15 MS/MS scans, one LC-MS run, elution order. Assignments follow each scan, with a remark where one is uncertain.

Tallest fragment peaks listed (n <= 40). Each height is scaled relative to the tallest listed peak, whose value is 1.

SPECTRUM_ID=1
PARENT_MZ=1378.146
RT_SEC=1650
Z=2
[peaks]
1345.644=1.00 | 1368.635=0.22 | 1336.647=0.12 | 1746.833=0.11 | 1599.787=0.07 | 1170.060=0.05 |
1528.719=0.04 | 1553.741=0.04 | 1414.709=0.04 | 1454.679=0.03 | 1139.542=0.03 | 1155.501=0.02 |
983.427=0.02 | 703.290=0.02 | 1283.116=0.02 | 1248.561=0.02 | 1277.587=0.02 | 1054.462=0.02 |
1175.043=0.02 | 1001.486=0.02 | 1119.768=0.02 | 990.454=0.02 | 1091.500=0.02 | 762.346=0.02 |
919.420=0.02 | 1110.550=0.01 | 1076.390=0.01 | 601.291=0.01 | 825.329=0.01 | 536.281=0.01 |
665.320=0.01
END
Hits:
1) SQAETGEIKGHYLNATAGTC(+57.02)EEM(+15.99)IK via the M+1 peak | about even, 45%
2) SQAETGEIKGHYLNATAGTC(+57.02)EEM(+15.99)LK via the M+1 peak | about even, 45%
These differ only by I and L, which have the same mass.
Labelled peaks (top candidate):
y4 536.28
y5 665.32
y8 983.43
y9 1054.46
y10 1155.50
y21++ 1170.06
b7 703.29
b10 1001.49
b13 1414.71
b14 1528.72
b15 1599.79
y8-CH4SO 919.42
y20-H2O++ 1110.55
precursor-CH4SO++ 1345.64
precursor-H2O++ 1368.64

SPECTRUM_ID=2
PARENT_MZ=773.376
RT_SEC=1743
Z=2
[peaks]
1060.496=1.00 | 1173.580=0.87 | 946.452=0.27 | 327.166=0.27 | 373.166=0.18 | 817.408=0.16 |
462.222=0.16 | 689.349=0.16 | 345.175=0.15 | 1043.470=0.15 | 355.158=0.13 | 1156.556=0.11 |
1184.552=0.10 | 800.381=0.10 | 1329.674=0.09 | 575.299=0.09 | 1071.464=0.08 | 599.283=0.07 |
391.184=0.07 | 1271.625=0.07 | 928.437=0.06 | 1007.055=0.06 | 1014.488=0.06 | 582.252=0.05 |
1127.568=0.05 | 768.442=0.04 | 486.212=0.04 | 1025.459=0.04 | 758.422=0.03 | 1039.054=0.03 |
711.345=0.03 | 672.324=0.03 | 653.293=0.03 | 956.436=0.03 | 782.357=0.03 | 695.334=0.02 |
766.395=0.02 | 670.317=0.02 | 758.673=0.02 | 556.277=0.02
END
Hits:
1) ESGVINEQNLAES(+27.99)K | about even, 45%
2) ESGVINEQNIAES(+27.99)K | about even, 45%
These differ only by I and L, which have the same mass.
Labelled peaks (top candidate):
y3 391.18
y4 462.22
y6 689.35
y7 817.41
y8 946.45
y9 1060.50
y10 1173.58
y12 1329.67
y6-NH3 672.32
y7-NH3 800.38
y8-H2O 928.44
y9-NH3 1043.47
y10-NH3 1156.56

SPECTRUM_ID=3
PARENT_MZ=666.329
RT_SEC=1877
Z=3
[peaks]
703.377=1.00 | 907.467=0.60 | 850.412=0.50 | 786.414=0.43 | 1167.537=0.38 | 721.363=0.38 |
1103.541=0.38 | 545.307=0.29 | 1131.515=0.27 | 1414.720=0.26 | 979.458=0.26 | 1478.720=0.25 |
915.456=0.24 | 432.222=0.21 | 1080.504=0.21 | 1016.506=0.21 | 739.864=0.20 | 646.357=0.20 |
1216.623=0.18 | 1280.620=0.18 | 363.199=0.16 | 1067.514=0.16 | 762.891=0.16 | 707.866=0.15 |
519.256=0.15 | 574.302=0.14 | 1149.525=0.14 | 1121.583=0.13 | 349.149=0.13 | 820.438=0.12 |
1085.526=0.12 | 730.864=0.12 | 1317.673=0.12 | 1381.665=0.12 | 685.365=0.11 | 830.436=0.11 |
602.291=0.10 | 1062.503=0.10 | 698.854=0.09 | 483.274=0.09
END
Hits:
1) AVGYQPTLSTEM(+15.99)GTLQER | almost certain, 99%
Theoretical neutral mass: 1995.9572 Da
Intensity explained: 69%
Cleavages seen: 11 of 17
Protein: ATP synthase subunit beta, chloroplastic (atpB, P19366)
Order not fixed by the main ion series: A1-Q5, Q16-R18
Labelled peaks:
y3 432.22
y4 545.31
y5 646.36
y6 703.38
y7 850.41
y8 979.46
y9 1080.50
y10 1167.54
y11 1280.62
y12 1381.67
y13 1478.72
y13++ 739.86
b5 519.26
y6-H2O 685.37
y7-CH4SO 786.41
y8-CH4SO 915.46
y9-CH4SO 1016.51
y10-CH4SO 1103.54
y10-H2O 1149.53
y11-CH4SO 1216.62
y12-CH4SO 1317.67
y13-CH4SO 1414.72
y13-CH4SO++ 707.87
y13-H2O++ 730.86

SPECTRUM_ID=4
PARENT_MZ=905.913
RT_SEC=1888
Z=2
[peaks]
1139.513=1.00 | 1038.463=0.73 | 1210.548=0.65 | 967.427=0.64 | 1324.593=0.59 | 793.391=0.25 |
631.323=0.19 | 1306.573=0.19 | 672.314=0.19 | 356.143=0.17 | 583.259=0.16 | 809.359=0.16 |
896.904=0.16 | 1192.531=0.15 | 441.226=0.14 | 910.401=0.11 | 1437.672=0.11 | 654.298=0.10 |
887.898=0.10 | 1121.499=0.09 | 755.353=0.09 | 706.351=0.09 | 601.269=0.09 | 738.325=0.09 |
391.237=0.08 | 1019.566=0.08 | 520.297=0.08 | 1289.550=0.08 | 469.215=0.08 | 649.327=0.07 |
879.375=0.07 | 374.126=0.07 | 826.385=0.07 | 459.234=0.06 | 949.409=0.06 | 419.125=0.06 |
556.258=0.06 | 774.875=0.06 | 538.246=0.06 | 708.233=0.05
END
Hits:
1) GH(+15.99)YLNATAGTC(+57.02)EEMIK | less likely, 35%
2) GH(+15.99)YLNATAGTC(+57.02)EEMLK | less likely, 35%
These differ only by I and L, which have the same mass.
Labelled peaks (top candidate):
y3 391.24
y5 649.33
y6 809.36
y7 910.40
y8 967.43
y9 1038.46
y10 1139.51
y11 1210.55
y12 1324.59
y13 1437.67
b5 601.27
b6 672.31
y5-H2O 631.32
y8-H2O 949.41
y10-H2O 1121.50
y11-H2O 1192.53
y12-H2O 1306.57
b4-H2O 469.22
b5-H2O 583.26
b6-H2O 654.30
b7-H2O 755.35
b8-H2O 826.39
precursor-H2O++ 896.90
int. C(+57.02)EE 419.13

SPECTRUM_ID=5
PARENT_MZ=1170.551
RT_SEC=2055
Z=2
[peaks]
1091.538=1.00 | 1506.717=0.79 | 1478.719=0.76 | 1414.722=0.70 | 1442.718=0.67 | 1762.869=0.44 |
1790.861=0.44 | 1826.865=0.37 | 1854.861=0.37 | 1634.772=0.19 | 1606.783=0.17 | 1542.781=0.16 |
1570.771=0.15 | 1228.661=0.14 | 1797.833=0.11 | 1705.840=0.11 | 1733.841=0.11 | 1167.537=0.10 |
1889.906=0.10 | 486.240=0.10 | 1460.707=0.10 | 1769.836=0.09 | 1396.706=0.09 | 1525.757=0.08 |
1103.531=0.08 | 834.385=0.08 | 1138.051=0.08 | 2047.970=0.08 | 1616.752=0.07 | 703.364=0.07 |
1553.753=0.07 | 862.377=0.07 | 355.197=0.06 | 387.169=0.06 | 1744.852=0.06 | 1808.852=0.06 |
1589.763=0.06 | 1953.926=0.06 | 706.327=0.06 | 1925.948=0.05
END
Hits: none found

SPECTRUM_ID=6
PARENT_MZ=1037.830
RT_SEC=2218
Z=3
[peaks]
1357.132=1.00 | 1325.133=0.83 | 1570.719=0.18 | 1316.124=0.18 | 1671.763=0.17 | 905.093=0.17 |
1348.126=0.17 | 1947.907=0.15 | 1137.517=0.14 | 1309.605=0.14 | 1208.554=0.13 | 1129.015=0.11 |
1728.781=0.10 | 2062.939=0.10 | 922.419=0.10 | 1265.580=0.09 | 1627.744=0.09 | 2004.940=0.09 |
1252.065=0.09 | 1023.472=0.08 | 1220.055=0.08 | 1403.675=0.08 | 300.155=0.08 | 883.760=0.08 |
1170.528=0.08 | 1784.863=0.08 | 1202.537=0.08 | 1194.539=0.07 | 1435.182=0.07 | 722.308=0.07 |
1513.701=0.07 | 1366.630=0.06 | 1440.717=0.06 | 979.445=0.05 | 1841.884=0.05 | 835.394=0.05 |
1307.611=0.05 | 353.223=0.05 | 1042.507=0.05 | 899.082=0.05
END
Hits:
1) ELGVPIVM(+15.99)H(+57.02)DYLTGGFTANTSLSHYC(+57.02)R | more likely than not, 70%
Labelled peaks:
y5 722.31
y6 835.39
y7 922.42
y8 1023.47
y9 1137.52
y10 1208.55
y11 1309.61
y13 1513.70
y14 1570.72
y15 1671.76
y16 1784.86
y17 1947.91
y18 2062.94
y19++ 1129.02
y20++ 1202.54
y21++ 1252.07
y23++ 1357.13
y25++ 1435.18
b3 300.16
b12 1440.72
y20-CH4SO++ 1170.53
y23-CH4SO++ 1325.13
y23-H2O++ 1348.13

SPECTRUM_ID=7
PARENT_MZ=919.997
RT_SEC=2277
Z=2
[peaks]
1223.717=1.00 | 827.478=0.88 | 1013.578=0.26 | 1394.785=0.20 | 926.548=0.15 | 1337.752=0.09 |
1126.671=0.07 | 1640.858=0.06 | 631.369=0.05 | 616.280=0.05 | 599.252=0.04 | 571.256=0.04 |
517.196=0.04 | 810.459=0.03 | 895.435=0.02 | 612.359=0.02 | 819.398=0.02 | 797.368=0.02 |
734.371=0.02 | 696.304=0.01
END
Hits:
1) VVDMGNPLSVPVGGATLGR | highly likely, 90%
Theoretical neutral mass: 1837.9720 Da
Intensity explained: 94%
Cleavages seen: 8 of 18
Protein: ATP synthase subunit beta, chloroplastic (atpB, P19366)
Order not fixed by the main ion series: D3-M4, P11-R19
Labelled peaks:
y9 827.48
y10 926.55
y11 1013.58
y12 1126.67
y13 1223.72
y13++ 612.36
y14 1337.75
y15 1394.79
y17 1640.86
b6 616.28
y9-NH3 810.46
b6-NH3 599.25
b7-NH3 696.30
b9-H2O 895.44

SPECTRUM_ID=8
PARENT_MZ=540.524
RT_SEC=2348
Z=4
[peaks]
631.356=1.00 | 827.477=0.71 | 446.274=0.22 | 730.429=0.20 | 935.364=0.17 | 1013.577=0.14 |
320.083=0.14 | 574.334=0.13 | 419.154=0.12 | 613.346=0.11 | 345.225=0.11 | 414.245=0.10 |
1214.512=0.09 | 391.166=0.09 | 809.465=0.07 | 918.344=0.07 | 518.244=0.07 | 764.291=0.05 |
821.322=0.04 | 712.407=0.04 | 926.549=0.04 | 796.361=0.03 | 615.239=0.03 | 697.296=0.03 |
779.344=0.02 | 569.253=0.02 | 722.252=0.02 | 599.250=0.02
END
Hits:
1) GM(+15.99)DVVDMGNPLSVPVGGATLGR via the M+1 peak | more likely than not, 80%
2) GMDVVDM(+15.99)GNPLSVPVGGATLGR via the M+1 peak | less likely, 20%
The peaks do not settle the modification site.
Protein: ATP synthase subunit beta, chloroplastic (atpB, P19366)
Labelled peaks (top candidate):
y3 345.23
y4 446.27
y6 574.33
y7 631.36
y8 730.43
y9 827.48
y9++ 414.25
y10 926.55
y11 1013.58
b7 764.29
b8 821.32
b9 935.36
y7-H2O 613.35
y8-H2O 712.41
y9-H2O 809.47
b6-H2O 615.24
b9-NH3 918.34
b12-H2O 1214.51

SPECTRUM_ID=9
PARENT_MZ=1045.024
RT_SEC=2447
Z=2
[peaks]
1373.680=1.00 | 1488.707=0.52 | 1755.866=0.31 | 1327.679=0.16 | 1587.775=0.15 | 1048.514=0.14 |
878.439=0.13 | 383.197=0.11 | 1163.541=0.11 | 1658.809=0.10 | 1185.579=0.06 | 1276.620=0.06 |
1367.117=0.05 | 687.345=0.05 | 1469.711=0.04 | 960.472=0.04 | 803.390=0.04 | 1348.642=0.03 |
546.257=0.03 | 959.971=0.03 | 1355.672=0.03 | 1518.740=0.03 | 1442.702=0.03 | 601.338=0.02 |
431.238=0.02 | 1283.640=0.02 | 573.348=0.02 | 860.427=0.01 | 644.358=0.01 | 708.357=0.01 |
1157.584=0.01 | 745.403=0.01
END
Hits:
1) GIYPAVDPLDSTS(+27.99)TMLQPR | more likely than not, 75%
2) GIYPAVDPLDS(+27.99)TSTMLQPR | less likely, 5%
The peaks do not settle the modification site.
Protein: ATP synthase subunit beta, chloroplastic (atpB, P19366)
Labelled peaks (top candidate):
y5 644.36
y6 745.40
y7 860.43
y9 1048.51
y10 1163.54
y11 1276.62
y12 1373.68
y12++ 687.35
y13 1488.71
y14 1587.78
y15 1658.81
y16 1755.87
y16++ 878.44
y17++ 959.97
b6 601.34
y12-H2O 1355.67
int. PAVD 383.20
y17++ M+1 960.47

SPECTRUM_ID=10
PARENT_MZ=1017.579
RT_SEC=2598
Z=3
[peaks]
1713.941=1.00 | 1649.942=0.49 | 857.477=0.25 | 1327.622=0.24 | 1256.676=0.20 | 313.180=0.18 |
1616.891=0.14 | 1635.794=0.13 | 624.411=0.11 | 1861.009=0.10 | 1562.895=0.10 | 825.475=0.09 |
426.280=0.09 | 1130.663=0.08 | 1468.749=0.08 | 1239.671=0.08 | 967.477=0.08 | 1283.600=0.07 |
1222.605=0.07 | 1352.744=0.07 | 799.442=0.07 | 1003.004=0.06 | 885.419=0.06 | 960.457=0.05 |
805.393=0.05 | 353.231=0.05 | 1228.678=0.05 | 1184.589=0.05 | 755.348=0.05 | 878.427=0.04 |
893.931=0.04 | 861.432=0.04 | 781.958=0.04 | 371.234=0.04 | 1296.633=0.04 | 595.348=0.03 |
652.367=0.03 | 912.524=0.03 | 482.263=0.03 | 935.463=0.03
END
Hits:
1) IAQIIGPVLDVAFPPGK(+57.02)M(+15.99)PNIYNALVVK | less likely, 20%
2) IAQIIGPVLDVAFPP(+15.99)GK(+57.02)MPNIYNALVVK | less likely, 15%
The peaks do not settle the modification site.
Labelled peaks (top candidate):
y10 1130.66
y14 1616.89
y15 1713.94
y15++ 857.48
y16 1861.01
y15-CH4SO 1649.94
y15-CH4SO++ 825.48
int. PVLDVA 595.35

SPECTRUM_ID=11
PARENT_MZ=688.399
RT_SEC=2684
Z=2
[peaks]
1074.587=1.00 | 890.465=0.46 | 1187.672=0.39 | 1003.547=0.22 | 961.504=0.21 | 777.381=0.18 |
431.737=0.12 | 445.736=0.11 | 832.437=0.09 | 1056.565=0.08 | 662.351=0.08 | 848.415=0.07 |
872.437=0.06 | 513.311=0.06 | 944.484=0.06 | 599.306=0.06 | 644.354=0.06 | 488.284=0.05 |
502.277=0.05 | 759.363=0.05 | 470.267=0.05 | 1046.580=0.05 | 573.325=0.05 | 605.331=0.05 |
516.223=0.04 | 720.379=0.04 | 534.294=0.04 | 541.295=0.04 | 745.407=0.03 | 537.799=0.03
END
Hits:
1) YKELQDIIAILG | almost certain, 99%
Theoretical neutral mass: 1374.7759 Da
Intensity explained: 67%
Cleavages seen: 7 of 11
Protein: ATP synthase subunit beta, chloroplastic (atpB, P19366)
Order not fixed by the main ion series: Y1-L4, L11-G12
Labelled peaks:
b4 534.29
b5 662.35
b6 777.38
b7 890.47
b7++ 445.74
b8 1003.55
b8++ 502.28
b9 1074.59
b9++ 537.80
b10 1187.67
b6-H2O 759.36

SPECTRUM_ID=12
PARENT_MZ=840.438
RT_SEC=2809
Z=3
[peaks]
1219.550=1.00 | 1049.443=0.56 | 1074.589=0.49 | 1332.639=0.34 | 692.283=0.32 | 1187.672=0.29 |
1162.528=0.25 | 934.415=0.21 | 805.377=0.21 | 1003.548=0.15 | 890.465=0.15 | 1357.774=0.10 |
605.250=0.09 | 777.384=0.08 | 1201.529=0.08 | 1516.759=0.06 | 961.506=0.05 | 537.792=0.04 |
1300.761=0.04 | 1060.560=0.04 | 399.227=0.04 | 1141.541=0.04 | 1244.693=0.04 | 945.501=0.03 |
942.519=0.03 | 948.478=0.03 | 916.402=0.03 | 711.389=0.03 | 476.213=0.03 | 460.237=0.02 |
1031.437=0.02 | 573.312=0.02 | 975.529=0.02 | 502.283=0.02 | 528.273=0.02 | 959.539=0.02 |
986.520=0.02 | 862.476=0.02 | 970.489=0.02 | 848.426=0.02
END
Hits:
1) YKELQDIIAILGLDELSEE(+57.02)DR | about even, 45%
2) YKELQDIIAILGLDELSEED(+57.02)R | less likely, 20%
The peaks do not settle the modification site.
Labelled peaks (top candidate):
y3 476.21
y4 605.25
y5 692.28
y6 805.38
y7 934.42
y8 1049.44
y9 1162.53
y10 1219.55
y11 1332.64
y13 1516.76
b6 777.38
b7 890.47
b8 1003.55
b8++ 502.28
b9 1074.59
b9++ 537.79
b10 1187.67
b11 1300.76
b12 1357.77
y7-H2O 916.40
y8-H2O 1031.44
y10-H2O 1201.53
b8-NH3 986.52
a7 862.48
int. LGLD 399.23

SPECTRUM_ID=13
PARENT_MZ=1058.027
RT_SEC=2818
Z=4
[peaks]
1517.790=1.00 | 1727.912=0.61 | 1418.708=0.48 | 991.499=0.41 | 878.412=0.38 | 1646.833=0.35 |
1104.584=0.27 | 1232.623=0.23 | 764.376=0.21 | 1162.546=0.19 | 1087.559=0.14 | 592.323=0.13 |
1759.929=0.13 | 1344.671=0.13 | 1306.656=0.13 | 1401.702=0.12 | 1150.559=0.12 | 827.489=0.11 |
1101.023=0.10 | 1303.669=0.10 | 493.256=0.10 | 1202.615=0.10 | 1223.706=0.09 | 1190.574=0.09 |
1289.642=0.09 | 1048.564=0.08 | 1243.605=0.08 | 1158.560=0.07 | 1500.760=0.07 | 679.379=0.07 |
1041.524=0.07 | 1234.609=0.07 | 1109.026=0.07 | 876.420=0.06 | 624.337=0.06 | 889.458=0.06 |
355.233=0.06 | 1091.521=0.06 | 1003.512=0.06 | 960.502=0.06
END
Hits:
1) FSNYEAWLSDPTHIGPSAQVVW(+15.99)PIVGQEILNGDVGGGFR | less likely, 25%
2) FSNYEAW(+15.99)LSDPTHIGPSAQVVWPIVGQEILNGDVGGGFR | less likely, 5%
The peaks do not settle the modification site.
Labelled peaks (top candidate):
y5 493.26
y6 592.32
y8 764.38
y9 878.41
y10 991.50
y11 1104.58
y14 1418.71
y15 1517.79
y17 1727.91
b20++ 1101.02
b21++ 1150.56
y11-NH3 1087.56
y13-NH3 1344.67
y15-NH3 1500.76
int. PIVGQE 624.34

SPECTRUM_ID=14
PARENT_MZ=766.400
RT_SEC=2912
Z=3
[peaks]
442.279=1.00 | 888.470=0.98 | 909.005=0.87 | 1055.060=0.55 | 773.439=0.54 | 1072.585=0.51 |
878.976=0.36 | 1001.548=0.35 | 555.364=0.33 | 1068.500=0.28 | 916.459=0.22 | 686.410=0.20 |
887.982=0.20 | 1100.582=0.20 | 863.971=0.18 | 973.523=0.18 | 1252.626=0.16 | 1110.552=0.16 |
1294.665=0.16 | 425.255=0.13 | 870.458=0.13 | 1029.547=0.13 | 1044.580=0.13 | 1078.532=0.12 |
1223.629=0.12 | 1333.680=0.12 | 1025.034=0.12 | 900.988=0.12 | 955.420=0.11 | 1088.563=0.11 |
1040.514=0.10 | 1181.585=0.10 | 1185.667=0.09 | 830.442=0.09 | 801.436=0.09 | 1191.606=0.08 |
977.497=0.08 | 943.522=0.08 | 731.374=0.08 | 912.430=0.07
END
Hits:
1) SVYEPLQTGLIAIDSMIPIGR and an aluminium ion in place of three protons (+23.958 Da), position not fixed by the fragments | about even, 40%
Labelled peaks:
y4 442.28
y5 555.36
y6 686.41
y7 773.44
y8 888.47
y9 1001.55
y10 1072.59
y11 1185.67
y4-NH3 425.26
y8-H2O 870.46

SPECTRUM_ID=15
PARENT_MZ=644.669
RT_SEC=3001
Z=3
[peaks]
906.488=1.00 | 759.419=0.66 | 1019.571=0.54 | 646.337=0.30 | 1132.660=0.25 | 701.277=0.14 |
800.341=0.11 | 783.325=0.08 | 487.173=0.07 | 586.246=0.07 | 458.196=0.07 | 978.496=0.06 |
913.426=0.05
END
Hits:
1) DVNEQDVLLFID(-18.01)NIFR | more likely than not, 80%
Labelled peaks:
y5 646.34
y6 759.42
y7 906.49
y8 1019.57
y9 1132.66
b4 458.20
b5 586.25
b6 701.28
b7 800.34
b8 913.43
b7-NH3 783.33

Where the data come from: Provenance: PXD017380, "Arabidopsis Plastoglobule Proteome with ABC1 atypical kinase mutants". Source organism: Arabidopsis thaliana. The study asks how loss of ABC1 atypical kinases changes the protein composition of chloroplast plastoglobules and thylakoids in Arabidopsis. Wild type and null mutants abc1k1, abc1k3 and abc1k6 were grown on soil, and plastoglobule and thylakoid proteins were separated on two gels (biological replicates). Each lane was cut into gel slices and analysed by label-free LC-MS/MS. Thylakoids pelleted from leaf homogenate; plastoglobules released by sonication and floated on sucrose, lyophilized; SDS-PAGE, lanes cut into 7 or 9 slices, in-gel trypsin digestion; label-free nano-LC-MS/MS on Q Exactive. Proteolysis: trypsin. Note that the instrument was Q Exactive.